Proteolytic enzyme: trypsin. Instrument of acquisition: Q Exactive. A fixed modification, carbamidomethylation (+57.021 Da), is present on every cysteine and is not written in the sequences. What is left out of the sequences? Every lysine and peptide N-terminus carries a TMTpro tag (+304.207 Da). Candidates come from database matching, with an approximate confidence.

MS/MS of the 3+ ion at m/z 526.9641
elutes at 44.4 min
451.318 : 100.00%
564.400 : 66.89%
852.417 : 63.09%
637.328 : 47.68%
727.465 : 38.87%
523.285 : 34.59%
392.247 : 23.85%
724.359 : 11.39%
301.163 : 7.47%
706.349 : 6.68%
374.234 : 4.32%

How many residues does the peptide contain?
It has 8 residues.

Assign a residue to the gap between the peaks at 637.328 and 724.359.
The two peaks differ by 87.031; this matches serine (S), residue mass 87.032.

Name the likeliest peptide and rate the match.
SMNSQYLK 99%

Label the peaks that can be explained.
b(1) 392.247
y(1) 451.318
b(2) 523.285
y(2) 564.400
b(3) 637.328
b(4)-H2O 706.349
b(4) 724.359
y(3) 727.465
b(5) 852.417

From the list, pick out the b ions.
b1, b2, b3, b4 and b5.

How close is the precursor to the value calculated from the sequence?
The expected m/z is 526.9650, making the error -1.8 ppm.

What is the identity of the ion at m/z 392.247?
It is b(1) at m/z 392.247: the first residue (S), charge 1+.